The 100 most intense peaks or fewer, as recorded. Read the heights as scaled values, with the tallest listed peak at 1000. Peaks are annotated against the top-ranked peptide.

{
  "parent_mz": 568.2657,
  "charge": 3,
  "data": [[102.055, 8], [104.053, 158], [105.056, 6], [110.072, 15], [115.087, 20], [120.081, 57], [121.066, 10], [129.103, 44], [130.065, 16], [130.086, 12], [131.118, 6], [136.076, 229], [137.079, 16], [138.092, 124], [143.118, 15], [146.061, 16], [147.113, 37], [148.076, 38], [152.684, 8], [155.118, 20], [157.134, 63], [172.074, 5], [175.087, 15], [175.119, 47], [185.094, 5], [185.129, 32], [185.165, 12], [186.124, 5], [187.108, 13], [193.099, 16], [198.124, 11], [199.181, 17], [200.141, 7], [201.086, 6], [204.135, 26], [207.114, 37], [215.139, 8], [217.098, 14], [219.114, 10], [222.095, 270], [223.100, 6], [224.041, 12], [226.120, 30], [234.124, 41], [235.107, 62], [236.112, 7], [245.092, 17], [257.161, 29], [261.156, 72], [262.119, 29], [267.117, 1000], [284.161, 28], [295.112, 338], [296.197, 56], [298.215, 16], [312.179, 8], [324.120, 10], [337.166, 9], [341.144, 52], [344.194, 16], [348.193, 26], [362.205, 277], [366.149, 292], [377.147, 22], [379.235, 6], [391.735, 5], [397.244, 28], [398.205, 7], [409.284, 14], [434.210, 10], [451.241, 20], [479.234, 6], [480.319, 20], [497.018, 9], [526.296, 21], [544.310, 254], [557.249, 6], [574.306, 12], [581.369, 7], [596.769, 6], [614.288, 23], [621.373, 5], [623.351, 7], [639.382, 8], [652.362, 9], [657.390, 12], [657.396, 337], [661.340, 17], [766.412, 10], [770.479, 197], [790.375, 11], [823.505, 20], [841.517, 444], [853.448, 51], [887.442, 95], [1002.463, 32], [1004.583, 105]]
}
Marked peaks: immonium E = 102.055 | immonium H = 110.072 | immonium F = 120.081 | immonium Y = 136.076 | immonium Y+i = 137.079 | y2-17(2+) = 148.076 | y1 = 175.119 | a2 = 234.124 | b2-17 = 245.092 | b2 = 262.119 | y2 = 312.179 | b3 = 377.147 | y9-17(2+) = 557.249 | y4 = 574.306 | y10(2+) = 614.288 | y5 = 661.340 | y6 = 790.375 | y7 = 887.442 | y8 = 1002.463
Top candidate: NFDVPQDPESYVHR, probability 0.90
Chemical formula: C75H107N21O25 | Calculated mass: 1701.7747 Da | Precursor mass error: +0.3 ppm | Backbone bonds with an ion: 10 of 13 | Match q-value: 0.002 | Taxon: Bacillus subtilis | Observed mass: 1701.775 Da | Specificity: one end was not made by the enzyme | Order not fixed by the main ion series: N1-F2, P5-Q6, Y11-V12

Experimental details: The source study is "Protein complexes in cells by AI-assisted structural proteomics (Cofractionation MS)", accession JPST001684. Sample from Bacillus subtilis subsp. subtilis str. 168. Conditions of this sample: strain: 168. The proteins underwent trypsin digestion. Mass spectrometer: Q Exactive.